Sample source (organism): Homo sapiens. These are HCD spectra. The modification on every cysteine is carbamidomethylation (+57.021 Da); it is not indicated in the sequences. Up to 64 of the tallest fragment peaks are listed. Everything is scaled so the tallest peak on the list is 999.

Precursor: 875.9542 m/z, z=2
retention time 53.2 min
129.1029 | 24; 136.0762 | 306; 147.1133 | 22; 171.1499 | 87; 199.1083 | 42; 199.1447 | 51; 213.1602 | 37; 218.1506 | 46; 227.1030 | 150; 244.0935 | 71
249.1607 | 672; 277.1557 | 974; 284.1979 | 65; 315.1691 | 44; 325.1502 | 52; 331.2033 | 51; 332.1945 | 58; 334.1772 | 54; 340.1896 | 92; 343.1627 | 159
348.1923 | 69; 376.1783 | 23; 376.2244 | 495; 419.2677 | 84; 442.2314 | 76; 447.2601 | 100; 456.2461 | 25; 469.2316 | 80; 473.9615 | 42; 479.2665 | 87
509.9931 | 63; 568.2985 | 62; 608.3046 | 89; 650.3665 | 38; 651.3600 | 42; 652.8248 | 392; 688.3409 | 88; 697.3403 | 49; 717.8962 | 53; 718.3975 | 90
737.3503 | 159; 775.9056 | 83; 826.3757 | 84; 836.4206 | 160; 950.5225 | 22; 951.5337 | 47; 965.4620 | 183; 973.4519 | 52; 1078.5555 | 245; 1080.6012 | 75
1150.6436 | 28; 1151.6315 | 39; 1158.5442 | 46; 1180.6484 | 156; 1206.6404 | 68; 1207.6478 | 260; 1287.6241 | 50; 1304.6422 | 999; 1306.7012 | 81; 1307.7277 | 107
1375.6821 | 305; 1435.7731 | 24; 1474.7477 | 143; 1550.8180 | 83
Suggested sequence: YLVAPELEVEEFNAK, 0.99
Modified residues: none
Monoisotopic mass: 1749.8825 Da
Mass error: +6.5 ppm
Matched intensity: 73%
Order not fixed by the main ion series: Y1-L2, P5-E6
Peak labels:
129.1029 | 24 y1-H2O; 136.0762 | 306 immonium Y; 147.1133 | 22 y1; 171.1499 | 87 ?; 199.1083 | 42 internal PE-CO; 199.1447 | 51 ?; 213.1602 | 37 internal LV; 218.1506 | 46 y2; 227.1030 | 150 internal PE; 244.0935 | 71 ?
249.1607 | 672 a2; 277.1557 | 974 b2; 284.1979 | 65 internal LVA; 315.1691 | 44 y3-NH3; 325.1502 | 52 ?; 331.2033 | 51 ?; 332.1945 | 58 y3; 334.1772 | 54 ?; 340.1896 | 92 internal PEL; 343.1627 | 159 ?
348.1923 | 69 ?; 376.1783 | 23 ?; 376.2244 | 495 b3; 419.2677 | 84 a4; 442.2314 | 76 ?; 447.2601 | 100 b4; 456.2461 | 25 ?; 469.2316 | 80 internal PELE; 473.9615 | 42 ?; 479.2665 | 87 y4
509.9931 | 63 ?; 568.2985 | 62 internal PELEV; 608.3046 | 89 y5; 650.3665 | 38 ?; 651.3600 | 42 ?; 652.8248 | 392 y11++; 688.3409 | 88 y12++; 697.3403 | 49 internal PELEVE; 717.8962 | 53 ?; 718.3975 | 90 ?
737.3503 | 159 y6; 775.9056 | 83 ?; 826.3757 | 84 ?; 836.4206 | 160 y7; 950.5225 | 22 ?; 951.5337 | 47 ?; 965.4620 | 183 y8; 973.4519 | 52 ?; 1078.5555 | 245 y9; 1080.6012 | 75 ?
1150.6436 | 28 ?; 1151.6315 | 39 ?; 1158.5442 | 46 ?; 1180.6484 | 156 ?; 1206.6404 | 68 ?; 1207.6478 | 260 ?; 1287.6241 | 50 y11-NH3; 1304.6422 | 999 y11; 1306.7012 | 81 ?; 1307.7277 | 107 ?
1375.6821 | 305 y12; 1435.7731 | 24 ?; 1474.7477 | 143 y13; 1550.8180 | 83 ?